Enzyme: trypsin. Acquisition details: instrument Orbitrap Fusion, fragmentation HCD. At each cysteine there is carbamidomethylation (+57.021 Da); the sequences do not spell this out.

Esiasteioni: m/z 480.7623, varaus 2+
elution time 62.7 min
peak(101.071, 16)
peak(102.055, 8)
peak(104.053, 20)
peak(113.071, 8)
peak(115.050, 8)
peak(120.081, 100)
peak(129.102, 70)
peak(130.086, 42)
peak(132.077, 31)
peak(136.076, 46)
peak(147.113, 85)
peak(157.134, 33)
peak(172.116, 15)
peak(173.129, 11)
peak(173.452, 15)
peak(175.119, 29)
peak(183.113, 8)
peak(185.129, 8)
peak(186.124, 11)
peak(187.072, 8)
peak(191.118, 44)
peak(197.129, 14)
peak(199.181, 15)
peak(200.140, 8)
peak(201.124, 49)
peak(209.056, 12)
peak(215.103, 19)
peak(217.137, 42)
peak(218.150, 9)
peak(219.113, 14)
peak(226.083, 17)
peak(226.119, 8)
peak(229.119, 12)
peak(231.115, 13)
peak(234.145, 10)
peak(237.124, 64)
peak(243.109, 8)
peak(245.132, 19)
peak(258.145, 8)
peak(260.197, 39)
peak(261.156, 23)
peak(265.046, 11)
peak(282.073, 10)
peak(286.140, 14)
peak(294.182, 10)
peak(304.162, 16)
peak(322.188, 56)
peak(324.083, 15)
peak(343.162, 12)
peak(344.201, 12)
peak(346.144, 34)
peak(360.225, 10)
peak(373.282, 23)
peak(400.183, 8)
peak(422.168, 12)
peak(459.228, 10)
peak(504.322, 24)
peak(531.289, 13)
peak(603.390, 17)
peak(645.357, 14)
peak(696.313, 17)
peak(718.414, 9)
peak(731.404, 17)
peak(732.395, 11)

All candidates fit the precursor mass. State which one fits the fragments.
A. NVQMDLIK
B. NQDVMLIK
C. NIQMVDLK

NQDVMLIK, option B. Matching the b and y ions to the spectrum gives 3 for A, 7 for B and 2 for C.

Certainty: very high
Fragment matches: 101.071 Q immonium; 104.053 M immonium; 129.102 y1-H2O; 130.086 y1-NH3; 147.113 y1; 226.083 b2-NH3; 243.109 b2; 260.197 y2; 343.162 internal-QDV; 344.201 internal-VML; 346.144 internal-DVM; 373.282 y3; 459.228 internal-DVML; 504.322 y4; 603.390 y5; 718.414 y6